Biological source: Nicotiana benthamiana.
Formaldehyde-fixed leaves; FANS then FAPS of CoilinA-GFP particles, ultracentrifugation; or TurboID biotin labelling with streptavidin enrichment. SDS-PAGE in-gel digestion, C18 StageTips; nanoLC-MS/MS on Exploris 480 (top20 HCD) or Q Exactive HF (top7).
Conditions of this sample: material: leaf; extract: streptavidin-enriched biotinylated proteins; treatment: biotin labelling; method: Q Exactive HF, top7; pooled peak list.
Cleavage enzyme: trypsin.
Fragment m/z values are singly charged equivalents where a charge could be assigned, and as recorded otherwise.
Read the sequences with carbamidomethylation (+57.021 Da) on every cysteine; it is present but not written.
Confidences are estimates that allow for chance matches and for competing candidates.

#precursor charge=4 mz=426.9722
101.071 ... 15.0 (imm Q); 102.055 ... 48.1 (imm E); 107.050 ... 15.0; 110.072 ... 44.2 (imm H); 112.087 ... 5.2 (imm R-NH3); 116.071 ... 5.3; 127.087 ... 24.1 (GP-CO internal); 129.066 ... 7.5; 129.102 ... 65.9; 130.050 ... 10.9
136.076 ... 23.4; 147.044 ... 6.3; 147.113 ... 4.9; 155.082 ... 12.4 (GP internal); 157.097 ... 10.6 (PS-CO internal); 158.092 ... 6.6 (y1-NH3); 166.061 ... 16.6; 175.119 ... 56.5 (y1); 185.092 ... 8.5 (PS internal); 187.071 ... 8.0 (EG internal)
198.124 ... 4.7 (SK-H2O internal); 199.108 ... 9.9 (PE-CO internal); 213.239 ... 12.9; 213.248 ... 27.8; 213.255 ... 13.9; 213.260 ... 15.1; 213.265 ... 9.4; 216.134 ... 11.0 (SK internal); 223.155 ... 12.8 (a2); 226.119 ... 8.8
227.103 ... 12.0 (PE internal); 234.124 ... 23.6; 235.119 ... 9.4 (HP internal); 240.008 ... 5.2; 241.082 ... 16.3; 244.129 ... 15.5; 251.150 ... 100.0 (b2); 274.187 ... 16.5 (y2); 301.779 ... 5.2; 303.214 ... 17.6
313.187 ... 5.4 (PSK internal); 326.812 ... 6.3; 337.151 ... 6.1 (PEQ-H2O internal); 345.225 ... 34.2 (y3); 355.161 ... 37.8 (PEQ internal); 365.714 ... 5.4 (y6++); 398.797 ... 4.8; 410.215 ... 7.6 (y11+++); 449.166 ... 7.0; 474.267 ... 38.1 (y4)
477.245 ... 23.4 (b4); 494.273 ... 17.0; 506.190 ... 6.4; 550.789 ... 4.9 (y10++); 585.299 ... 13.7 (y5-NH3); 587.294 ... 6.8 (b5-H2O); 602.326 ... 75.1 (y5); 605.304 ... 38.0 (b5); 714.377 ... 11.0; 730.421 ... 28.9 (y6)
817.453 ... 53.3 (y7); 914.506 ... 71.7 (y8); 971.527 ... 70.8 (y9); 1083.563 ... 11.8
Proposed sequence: LHPEQEGPSKQEAVR, almost certain
PTMs: none
Mass error: +0.4 ppm
Matched intensity: 71%
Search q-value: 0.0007